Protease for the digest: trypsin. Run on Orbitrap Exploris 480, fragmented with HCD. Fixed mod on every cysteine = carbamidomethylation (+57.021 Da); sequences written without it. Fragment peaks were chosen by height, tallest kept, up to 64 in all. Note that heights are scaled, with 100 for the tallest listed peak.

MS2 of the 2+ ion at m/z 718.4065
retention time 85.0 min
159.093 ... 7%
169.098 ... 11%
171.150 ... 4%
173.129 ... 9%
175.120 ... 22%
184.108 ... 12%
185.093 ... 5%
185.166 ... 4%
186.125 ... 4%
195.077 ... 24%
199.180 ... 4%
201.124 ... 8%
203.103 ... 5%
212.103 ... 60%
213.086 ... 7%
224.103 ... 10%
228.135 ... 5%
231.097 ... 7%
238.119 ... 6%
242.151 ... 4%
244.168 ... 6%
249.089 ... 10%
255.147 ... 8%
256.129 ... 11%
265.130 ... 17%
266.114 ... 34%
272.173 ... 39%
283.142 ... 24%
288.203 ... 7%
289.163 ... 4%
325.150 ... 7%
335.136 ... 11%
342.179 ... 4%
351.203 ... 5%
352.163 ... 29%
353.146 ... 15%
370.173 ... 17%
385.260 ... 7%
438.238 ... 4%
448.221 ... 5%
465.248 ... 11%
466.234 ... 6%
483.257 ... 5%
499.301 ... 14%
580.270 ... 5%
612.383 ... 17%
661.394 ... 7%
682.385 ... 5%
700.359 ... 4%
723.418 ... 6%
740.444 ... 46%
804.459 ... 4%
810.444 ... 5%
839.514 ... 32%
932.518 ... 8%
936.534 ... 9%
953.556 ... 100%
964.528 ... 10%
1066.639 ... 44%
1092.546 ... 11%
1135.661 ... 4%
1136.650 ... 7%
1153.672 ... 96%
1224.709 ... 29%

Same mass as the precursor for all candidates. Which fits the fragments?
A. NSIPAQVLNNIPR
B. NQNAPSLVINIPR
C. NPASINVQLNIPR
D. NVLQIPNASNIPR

The answer is C. Totals of matched b and y ions: 7 for A, 6 for B, 15 for C and 5 for D.

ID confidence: very high, 99%
Fragment assignments: 169.098: int(PA), 173.129: int(SI-CO), 175.120: y1, 184.108: a2, 195.077: b2-NH3, 201.124: int(SI), 212.103: b2, 228.135: int(IN), 238.119: int(PAS-H2O), 242.151: int(QL), 255.147: a3, 256.129: int(PAS), 265.130: b3-H2O, 266.114: b3-NH3, 272.173: y2, 283.142: b3, 342.179: a4, 352.163: b4-H2O, 353.146: b4-NH3, 370.173: b4, 385.260: y3, 465.248: b5-H2O, 466.234: b5-NH3, 483.257: b5, 499.301: y4, 580.270: b6-NH3, 612.383: y5, 723.418: y6-NH3, 740.444: y6, 839.514: y7, 936.534: y8-NH3, 953.556: y8, 1066.639: y9, 1135.661: y10-H2O, 1136.650: y10-NH3, 1153.672: y10, 1224.709: y11